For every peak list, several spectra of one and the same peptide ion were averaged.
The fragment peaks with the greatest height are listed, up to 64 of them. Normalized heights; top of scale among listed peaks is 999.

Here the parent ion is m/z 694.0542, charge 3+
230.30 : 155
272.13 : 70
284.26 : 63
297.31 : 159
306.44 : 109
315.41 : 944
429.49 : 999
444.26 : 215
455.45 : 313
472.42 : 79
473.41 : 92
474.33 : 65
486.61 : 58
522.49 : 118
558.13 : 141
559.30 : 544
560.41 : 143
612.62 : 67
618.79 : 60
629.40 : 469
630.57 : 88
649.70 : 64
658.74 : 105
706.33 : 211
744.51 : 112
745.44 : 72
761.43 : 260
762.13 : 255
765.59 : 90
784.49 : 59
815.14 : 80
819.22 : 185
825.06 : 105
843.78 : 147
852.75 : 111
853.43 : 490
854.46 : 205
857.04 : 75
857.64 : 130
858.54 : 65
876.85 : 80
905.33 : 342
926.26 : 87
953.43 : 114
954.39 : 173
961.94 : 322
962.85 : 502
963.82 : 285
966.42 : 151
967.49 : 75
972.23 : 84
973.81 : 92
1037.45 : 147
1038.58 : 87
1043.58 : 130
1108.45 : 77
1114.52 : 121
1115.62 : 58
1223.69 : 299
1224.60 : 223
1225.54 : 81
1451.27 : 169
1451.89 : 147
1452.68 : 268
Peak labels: 272.13 = y2 +PR; 629.40 = y3 +K(tmt); 315.41 = y3++; 744.51 = y4 +D; 857.64 = y5 +L; 429.49 = y5++; 1043.58 = y7 +AD; 522.49 = y7++; 1114.52 = y8 +A; 558.13 = y8++; 761.43 = y11++ +FFL; 819.22 = y12++ +D; 876.85 = y13++ +D; 444.26 = b2 +(tmt)-VD; 559.30 = b3 +D; 706.33 = b4 +F; 853.43 = b5 +F; 966.42 = b6 +L; 1037.45 = b7 +A; 1108.45 = b8 +A; 1223.69 = b9 +D; 905.33 = b12++ +LDK(tmt); 953.43 = b13++ +P; 560.41 = b3 isotope; 630.57 = y3 isotope; 854.46 = b5 isotope; 858.54 = y5 isotope; 967.49 = b6 isotope; 1038.58 = b7 isotope; 1115.62 = y8 isotope; 1224.60 = b9 isotope
Putative peptide: (tmt)-VDDFFLAADLDK(tmt)PR (high, 99%)
PTMs: a TMT 6/10/11-plex tag on the N-terminus and a TMT 6/10/11-plex tag on K12; Calculated mass: 2079.1406 Da; Residues whose order the peaks leave open: none

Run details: Biological source: Zea mays. Peptides were fragmented with CID. Fragments were measured at unit resolution, so match them within 0.5 m/z.